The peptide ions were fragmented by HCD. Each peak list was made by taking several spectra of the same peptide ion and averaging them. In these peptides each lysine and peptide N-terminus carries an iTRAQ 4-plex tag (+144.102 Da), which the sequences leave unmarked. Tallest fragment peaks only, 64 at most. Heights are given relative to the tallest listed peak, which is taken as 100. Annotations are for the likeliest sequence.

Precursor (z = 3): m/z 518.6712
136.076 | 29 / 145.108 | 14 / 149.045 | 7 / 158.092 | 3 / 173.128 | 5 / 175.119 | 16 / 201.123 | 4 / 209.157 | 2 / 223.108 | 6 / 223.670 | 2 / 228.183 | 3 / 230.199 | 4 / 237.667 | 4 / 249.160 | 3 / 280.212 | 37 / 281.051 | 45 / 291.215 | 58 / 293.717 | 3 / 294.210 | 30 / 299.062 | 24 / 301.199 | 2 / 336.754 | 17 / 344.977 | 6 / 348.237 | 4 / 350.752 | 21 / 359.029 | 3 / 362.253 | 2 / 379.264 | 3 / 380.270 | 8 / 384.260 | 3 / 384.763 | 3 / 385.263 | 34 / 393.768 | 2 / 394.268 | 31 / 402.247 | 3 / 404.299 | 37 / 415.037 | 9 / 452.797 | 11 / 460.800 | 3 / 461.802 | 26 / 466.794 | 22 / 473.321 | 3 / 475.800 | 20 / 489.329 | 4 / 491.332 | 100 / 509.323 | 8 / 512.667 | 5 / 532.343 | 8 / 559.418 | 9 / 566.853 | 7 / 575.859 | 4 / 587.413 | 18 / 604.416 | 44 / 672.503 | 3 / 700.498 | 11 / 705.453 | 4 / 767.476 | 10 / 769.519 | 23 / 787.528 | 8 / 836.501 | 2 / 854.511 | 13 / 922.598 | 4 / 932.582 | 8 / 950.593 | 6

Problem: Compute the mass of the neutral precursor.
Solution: The neutral mass is 1552.992 Da, from (m/z − 1.00728) × 3.

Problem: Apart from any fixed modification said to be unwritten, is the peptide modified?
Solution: No reportable modification.

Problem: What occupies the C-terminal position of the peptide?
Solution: The residue is lysine (K).

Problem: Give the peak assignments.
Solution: 136.076 (imm. Y); 145.108 (intact tag); 173.128 (internal LS-CO); 201.123 (internal LS); 209.157 (b1(2+)); 237.667 (b2(2+)); 291.215 (y1); 294.210 (b3(2+)); 350.752 (b4(2+)); 385.263 (b5-H2O(2+)); 394.268 (b5(2+)); 404.299 (y2); 466.794 (b6-H2O(2+)); 473.321 (y3-H2O); 475.800 (b6(2+)); 491.332 (y3); 512.667 (precursor-H2O(3+)); 532.343 (b7(2+)); 559.418 (a3); 566.853 (b8-H2O(2+)); 575.859 (b8(2+)); 587.413 (b3); 604.416 (y4); 672.503 (a4); 700.498 (b4); 767.476 (y5); 769.519 (b5-H2O); 787.528 (b5); 836.501 (y6-H2O); 854.511 (y6); 922.598 (a6); 932.582 (b6-H2O); 950.593 (b6)

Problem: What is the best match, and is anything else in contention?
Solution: KGLLSYLSLK 0.99